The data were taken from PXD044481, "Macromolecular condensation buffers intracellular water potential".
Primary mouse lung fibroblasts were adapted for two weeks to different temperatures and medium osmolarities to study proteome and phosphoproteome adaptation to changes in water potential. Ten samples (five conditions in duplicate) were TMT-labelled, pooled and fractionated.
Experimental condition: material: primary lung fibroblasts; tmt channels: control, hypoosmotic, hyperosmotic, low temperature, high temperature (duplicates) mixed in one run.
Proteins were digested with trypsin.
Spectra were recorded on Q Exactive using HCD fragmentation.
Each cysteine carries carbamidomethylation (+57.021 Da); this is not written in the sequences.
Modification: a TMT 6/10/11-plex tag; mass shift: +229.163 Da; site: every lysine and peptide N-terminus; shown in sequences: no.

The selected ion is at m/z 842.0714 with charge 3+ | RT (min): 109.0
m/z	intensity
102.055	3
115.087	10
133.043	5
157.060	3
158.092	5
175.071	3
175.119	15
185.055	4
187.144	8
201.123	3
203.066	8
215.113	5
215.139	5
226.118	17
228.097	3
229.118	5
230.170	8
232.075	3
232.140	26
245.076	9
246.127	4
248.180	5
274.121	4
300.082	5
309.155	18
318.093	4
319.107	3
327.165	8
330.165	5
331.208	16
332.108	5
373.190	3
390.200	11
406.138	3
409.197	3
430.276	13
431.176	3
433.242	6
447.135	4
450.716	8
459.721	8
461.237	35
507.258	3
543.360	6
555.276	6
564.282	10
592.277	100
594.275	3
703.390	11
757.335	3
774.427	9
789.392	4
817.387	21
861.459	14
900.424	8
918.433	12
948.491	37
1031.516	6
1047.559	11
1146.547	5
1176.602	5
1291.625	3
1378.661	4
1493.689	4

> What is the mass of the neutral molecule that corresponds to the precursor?
First m/z − 1.00728, then × 3: 2523.192 Da.

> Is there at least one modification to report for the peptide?
No.

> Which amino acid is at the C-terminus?
Arginine, i.e. R.

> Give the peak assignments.
175.119,y1
232.140,y2
331.208,y3
430.276,y4
543.360,y5
703.390,y6
774.427,y7
861.459,y8
948.491,y9
1047.559,y10
1176.602,y11
1291.625,y12
1378.661,y13
1493.689,y14
390.200,b1
461.237,b2
592.277,b3
817.387,b5
918.433,b6
1031.516,b7
1146.547,b8
158.092,y1-17
215.113,y2-17
900.424,b6-18
433.242,a2
564.282,a3
789.392,a5
157.060,internal-SS-18
175.071,internal-SS
185.055,internal-DS-18
187.144,internal-TL-28
201.123,internal-LD-28
203.066,internal-DS
215.139,internal-TL
226.118,internal-PQ
229.118,internal-LD
232.075,internal-AC
245.076,internal-DE
246.127,internal-CI-28
274.121,internal-CI
300.082,internal-DSD-18
309.155,internal-PQT-18
318.093,internal-DSD
319.107,internal-SAC
327.165,internal-PQT
330.165,internal-TLD
332.108,internal-SDE
373.190,internal-CIV
406.138,internal-SSAC
431.176,internal-LDSD
447.135,internal-DSDE
555.276,internal-PQTLD
102.055,immonium E
133.043,immonium C(cam)
230.170,cleaved tag

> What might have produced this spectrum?
CAMPQTLDSDEVSSACIVVGR - firm

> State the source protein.
Protein FAM234A (Fam234a, Q8C0Z1), residues 162 to 182.